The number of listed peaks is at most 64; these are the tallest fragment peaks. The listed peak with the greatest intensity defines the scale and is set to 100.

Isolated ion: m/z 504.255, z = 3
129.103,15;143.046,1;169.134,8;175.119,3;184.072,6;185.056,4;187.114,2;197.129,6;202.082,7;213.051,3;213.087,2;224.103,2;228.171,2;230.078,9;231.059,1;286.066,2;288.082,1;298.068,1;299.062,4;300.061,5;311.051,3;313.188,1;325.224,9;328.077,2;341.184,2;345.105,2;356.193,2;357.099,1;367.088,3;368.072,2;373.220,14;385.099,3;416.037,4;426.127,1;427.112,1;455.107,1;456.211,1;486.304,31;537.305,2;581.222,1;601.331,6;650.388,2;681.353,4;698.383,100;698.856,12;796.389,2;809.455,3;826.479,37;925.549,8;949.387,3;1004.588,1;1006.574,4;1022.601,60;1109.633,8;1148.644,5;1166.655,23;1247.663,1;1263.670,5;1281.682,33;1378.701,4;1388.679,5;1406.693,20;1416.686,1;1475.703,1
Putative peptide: NDDGSPVKPDLPTR (prob. 0.99)
Modified residues: none
Formula: C63H103N19O24
Calculated monoisotopic mass: 1509.7423 Da
Share of listed intensity explained: 81%
Bond coverage: 12 of 13
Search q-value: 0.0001
From protein: Signal recognition particle 19 kDa protein (LOC113500673, A0A7E5WA30)
Protein positions: 92-105
Protein's organism: Trichoplusia ni
Annotated peaks: y6 (698.383); y9 (1022.601); y7 (826.479); y12 (1281.682); y4 (486.304); y11 (1166.655); y3 (373.220); y13 2+ (698.856); b2 (230.078); int. PVK (325.224); y10 (1109.633); int. PV-CO (169.134); y8 (925.549); a2 (202.082); int. PV (197.129); y5 (601.331); y11-H2O (1148.644); y12-H2O (1263.670); y13-H2O (1378.701); y6-NH3 (681.353); b4-NH3 (385.099); b2-NH3 (213.051); y1 (175.119); y7-NH3 (809.455); y3-NH3 (356.193); b3 (345.105); y6-NH3 2+ (341.184); int. PVKPD (537.305); y3 2+ (187.114); int. VK (228.171); b3-NH3 (328.077); int. PVKPDL (650.388); int. PD (213.087); y9-H2O (1004.588); int. DDG (288.082)

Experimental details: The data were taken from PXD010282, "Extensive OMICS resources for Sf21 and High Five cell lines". Species in the dataset: Spodoptera frugiperda and Trichoplusia ni. Experimental condition: strain: High Five; material: cells; extract: tryptic peptides, high pH reversed-phase prefractionated; method: MaxQuant Andromeda peak list, HCD FTMS. enzyme=trypsin. These are deconvoluted peaks, so an ion of higher charge, the precursor included, can appear at its 1+ m/z.